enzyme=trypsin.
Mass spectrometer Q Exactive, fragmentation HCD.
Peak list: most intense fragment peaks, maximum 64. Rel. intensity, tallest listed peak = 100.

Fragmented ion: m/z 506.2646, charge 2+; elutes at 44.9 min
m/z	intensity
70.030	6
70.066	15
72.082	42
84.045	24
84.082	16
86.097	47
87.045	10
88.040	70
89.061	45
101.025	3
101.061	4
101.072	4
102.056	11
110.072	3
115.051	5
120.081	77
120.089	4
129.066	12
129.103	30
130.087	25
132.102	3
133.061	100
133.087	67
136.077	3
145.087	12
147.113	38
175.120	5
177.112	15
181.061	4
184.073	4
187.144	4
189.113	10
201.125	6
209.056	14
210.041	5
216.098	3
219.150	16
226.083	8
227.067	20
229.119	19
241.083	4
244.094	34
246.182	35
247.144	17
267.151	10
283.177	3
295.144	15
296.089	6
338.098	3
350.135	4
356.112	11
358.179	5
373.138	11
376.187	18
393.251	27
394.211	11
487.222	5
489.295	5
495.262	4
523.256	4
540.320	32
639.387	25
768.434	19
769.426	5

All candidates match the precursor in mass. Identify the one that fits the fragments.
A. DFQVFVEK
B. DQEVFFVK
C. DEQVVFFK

Option B: DQEVFFVK. b and y ions matched: 1 for A, 8 for B and 4 for C.

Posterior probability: 0.99
Marked peaks:
72.082	immonium V
84.045	immonium E-H2O
84.082	immonium K-NH3
88.040	a1
101.072	immonium Q
102.056	immonium E
120.081	immonium F
129.103	y1-H2O
130.087	y1-NH3
147.113	y1
201.125	internal EV-CO
216.098	a2
219.150	internal VF-CO
226.083	b2-H2O
227.067	b2-NH3
229.119	internal EV
244.094	b2
246.182	y2
247.144	internal VF
267.151	internal FF-CO
295.144	internal FF
356.112	b3-NH3
358.179	internal EVF-H2O
373.138	b3
376.187	internal EVF
393.251	y3
394.211	internal VFF
523.256	internal EVFF
540.320	y4
639.387	y5
768.434	y6